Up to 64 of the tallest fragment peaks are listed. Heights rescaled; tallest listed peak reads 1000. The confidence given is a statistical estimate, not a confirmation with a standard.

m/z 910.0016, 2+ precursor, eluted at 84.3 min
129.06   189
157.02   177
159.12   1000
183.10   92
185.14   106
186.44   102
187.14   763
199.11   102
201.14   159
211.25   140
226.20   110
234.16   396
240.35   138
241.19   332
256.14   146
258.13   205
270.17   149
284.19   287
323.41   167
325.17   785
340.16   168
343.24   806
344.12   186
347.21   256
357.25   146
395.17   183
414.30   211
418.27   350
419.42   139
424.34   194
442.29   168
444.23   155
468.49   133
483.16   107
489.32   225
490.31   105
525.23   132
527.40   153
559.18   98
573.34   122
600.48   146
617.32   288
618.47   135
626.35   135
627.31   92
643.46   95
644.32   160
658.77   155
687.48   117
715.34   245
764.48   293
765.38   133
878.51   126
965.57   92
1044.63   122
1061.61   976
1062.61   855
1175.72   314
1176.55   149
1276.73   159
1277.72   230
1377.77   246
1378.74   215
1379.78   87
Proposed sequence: SVVGVTTNPSIFQAALSK
Certainty: high, 99%
Elemental formula: C81H135N21O26
Source protein: Transaldolase (tal, A0QWX9)
Residues: 40-57
Organism: Mycolicibacterium smegmatis
Residues whose order the peaks leave open: S1-V2, V3-G4, P9-I11, S17-K18
Matched peaks:
mz,ion
129.06,y1-H2O
159.12,a2
187.14,b2
234.16,y2
258.13,a3
325.17,b4-H2O
343.24,b4
347.21,y3
414.30,a5
418.27,y4
419.42,y4 iso1
424.34,b5-H2O
442.29,b5
489.32,y5
525.23,b6-H2O
617.32,y6
618.47,y6 iso1
626.35,b7-H2O
644.32,b7
764.48,y7
765.38,y7 iso1
1044.63,y10-NH3
1061.61,y10
1175.72,y11
1176.55,y11 iso1
1276.73,y12
1377.77,y13
1378.74,y13 iso1

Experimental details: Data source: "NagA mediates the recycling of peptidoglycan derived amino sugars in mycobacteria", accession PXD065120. The analysed material came from Mycolicibacterium smegmatis. Recorded for this sample: material: whole cells; medium: Middlebrook 7H9; time: mid-exponential phase (OD600 0.8); genotype: wild type. Proteins were cut into peptides with trypsin. MS used: Orbitrap Fusion. Fragment tolerance: 0.5 m/z.